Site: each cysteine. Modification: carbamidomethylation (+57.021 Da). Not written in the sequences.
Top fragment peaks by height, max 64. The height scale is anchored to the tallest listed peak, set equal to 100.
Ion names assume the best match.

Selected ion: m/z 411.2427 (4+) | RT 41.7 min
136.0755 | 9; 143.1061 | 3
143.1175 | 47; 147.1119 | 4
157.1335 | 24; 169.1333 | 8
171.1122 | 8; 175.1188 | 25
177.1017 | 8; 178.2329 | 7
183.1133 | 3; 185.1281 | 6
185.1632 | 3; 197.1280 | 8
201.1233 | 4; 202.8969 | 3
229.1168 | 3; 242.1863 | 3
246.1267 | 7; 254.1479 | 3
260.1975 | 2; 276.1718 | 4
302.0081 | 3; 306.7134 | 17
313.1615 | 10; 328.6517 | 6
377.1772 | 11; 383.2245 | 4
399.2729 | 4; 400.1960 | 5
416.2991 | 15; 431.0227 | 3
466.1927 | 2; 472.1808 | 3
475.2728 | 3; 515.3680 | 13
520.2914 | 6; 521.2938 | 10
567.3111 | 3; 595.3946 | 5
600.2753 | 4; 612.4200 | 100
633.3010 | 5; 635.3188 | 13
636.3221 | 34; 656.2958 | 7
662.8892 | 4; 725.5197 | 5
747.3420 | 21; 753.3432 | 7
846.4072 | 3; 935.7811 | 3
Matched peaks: {"y1": 175.1188, "y3": 416.2991, "y4": 515.3680, "y5": 612.4200, "y5²⁺": 306.7134, "y12²⁺": 662.8892, "b2": 171.1122, "y3-NH3": 399.2729, "y5-NH3": 595.3946, "a2": 143.1175, "int. PV-CO": 169.1333, "int. PV": 197.1280, "int. LK": 242.1863, "int. FK": 276.1718}
Best match: AVFKGGQDNIPVLKR (0.90)
Mods: none
Calculated monoisotopic mass: 1640.9362 Da
Precursor mass error: +3.3 ppm
Observed mass: 1640.942 Da

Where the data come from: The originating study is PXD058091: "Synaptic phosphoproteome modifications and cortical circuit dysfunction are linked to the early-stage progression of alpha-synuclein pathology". Species of origin: Mus musculus. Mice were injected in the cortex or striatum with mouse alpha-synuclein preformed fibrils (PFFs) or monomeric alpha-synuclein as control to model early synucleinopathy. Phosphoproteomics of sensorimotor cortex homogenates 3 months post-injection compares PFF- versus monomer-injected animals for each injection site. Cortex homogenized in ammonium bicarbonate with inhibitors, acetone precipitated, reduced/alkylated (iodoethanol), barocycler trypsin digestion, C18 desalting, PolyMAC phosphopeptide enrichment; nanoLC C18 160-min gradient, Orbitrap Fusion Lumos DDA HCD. Conditions of this sample: strain: C57; material: sensorimotor cortex homogenate; treatment: alpha-synuclein preformed fibrils; time: 3 months post-injection; extract: phosphopeptide enrichment (PolyMAC). Proteins were proteolysed with trypsin. Instrument = Orbitrap Fusion Lumos; fragmentation = HCD.